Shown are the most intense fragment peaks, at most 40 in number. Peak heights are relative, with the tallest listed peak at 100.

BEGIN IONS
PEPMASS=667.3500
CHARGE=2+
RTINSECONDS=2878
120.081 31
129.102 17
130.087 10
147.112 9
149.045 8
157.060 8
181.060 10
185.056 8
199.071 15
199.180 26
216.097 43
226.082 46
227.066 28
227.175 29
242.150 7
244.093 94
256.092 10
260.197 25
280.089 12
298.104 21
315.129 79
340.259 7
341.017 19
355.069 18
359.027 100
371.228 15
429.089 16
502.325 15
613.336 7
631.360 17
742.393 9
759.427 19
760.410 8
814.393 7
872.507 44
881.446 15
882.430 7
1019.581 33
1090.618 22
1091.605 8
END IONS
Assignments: 147.11 = y1+ +K, 260.20 = y2+ +L, 502.33 = y4+ +LE, 631.36 = y5+ +E, 759.43 = y6+ +Q, 872.51 = y7+ +L, 1019.58 = y8+ +F, 1090.62 = y9+ +A, 244.09 = b2+ +NE, 315.13 = b3+ +A, 129.10 = y1-H2O+, 130.09 = y1-NH3+, 371.23 = y3-H2O+, 742.39 = y6-NH3+, 226.08 = b2-H2O+, 227.07 = b2-NH3+, 298.10 = b3-NH3+, 216.10 = a2+, 242.15 = internal LQ, 120.08 = immonium F
Peptide call: NEAFLQELELK
Confidence: 99%
Alternatives: n/a
Modified residues: none | Mass error: -5.3 ppm | Bond coverage: 8 of 10 | From protein: CCN family member 3 (CCN3, P48745) | Organism: Homo sapiens | Precursor neutral mass: 1332.685 Da | Order not shown by the fragments: N1-E2, L8-E9

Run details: Sample source (organism): Homo sapiens. Ion dissociation was performed by HCD.